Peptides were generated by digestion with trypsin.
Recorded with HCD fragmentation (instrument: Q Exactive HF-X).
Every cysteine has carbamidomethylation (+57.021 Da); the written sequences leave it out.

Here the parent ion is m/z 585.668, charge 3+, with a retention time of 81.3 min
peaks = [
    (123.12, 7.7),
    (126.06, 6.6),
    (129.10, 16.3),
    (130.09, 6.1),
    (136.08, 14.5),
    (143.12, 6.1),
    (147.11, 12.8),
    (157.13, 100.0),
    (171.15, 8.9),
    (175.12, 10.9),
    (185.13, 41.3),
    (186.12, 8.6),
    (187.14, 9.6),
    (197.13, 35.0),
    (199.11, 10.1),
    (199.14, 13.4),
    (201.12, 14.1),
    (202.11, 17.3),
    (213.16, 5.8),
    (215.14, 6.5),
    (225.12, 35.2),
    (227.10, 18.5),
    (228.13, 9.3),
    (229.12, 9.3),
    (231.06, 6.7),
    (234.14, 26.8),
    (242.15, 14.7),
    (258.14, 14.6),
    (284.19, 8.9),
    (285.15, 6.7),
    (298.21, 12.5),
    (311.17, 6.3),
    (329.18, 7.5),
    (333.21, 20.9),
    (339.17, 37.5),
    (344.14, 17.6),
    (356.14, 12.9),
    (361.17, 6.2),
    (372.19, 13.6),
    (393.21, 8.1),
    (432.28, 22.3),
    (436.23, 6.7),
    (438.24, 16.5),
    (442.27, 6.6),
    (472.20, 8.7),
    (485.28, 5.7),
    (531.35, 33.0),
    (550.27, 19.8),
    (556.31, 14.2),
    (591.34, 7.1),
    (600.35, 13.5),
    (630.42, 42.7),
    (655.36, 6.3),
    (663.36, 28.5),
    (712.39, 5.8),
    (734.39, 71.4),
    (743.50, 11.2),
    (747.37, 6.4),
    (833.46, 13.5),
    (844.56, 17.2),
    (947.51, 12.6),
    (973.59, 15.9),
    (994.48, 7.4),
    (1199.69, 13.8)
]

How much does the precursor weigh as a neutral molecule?
A neutral mass of 1753.982 Da follows from (m/z − 1.00728) × 3.

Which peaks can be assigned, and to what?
{"147.11": "y1 +K", "234.14": "y2 +S", "333.21": "y3 +V", "432.28": "y4 +V", "531.35": "y5 +V", "630.42": "y6 +V", "743.50": "y7 +L", "844.56": "y8 +T", "973.59": "y9 +E", "1199.69": "y11 +PE", "600.35": "y11^2+", "185.13": "b2 +AI", "329.18": "b4 +SG", "442.27": "b5 +L", "556.31": "b6 +N", "129.10": "y1-H2O", "130.09": "y1-NH3", "591.34": "y11-H2O^2+", "311.17": "b4-H2O", "994.48": "b10-H2O", "157.13": "a2", "171.15": "int(VV-CO)", "187.14": "int(TL-CO)", "197.13": "int(TL-H2O)", "199.11": "int(PE-CO)", "199.14": "int(VV)", "201.12": "int(IS)", "213.16": "int(LV)", "215.14": "int(TL)", "227.10": "int(PE)", "228.13": "int(LN)", "258.14": "int(ISG)", "285.15": "int(GLN)", "298.21": "int(VVV)", "356.14": "int(PEE)", "372.19": "int(SGLN)"}

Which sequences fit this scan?
AISGLNPEETLVVVVSK
ID confidence: 99%
Next best: none in contention

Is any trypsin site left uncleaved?
Missed cleavages: none.

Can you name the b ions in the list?
b2, b4, b5 and b6.